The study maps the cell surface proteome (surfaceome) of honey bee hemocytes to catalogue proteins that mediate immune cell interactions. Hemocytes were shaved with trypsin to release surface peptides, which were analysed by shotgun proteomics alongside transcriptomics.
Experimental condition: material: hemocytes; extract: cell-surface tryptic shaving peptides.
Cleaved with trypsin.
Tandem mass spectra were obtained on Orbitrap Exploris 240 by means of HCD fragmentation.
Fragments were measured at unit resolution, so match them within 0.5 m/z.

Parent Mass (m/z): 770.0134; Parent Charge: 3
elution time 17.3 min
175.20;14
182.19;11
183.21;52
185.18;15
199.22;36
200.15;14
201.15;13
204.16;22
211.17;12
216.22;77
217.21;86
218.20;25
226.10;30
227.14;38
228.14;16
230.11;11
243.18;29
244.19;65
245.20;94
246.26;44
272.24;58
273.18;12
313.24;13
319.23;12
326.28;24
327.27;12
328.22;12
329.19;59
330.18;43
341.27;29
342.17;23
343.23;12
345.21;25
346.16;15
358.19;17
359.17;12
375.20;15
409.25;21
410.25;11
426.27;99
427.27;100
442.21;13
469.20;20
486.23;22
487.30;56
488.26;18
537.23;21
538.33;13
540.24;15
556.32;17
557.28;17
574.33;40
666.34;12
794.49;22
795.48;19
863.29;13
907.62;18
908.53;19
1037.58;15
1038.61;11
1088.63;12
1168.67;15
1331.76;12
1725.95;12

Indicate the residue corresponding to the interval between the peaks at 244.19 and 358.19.
The match is asparagine (N): gap 114.00, residue mass 114.04.

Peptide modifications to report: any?
No.

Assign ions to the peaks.
mz,ion
175.20,y1 +R
272.24,y2 +P
409.25,y3 +H
537.23,y4 +Q
666.34,y5 +E
794.49,y6 +Q
907.62,y7 +I
244.19,b2 +NE
358.19,b3 +N
486.23,b4 +Q
1088.63,y18-H2O++
226.10,b2-H2O
227.14,b2-NH3
341.27,b3-NH3
469.20,b4-NH3
908.53,b8-NH3
216.22,a2

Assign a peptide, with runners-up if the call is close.
* NENQVPENTDMEIQEQHPR | very high, 99%

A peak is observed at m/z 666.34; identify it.
For m/z 666.34, the assignment is y5: the last 5 residues (EQHPR), charge 1+.

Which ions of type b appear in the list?
b2, b3 and b4.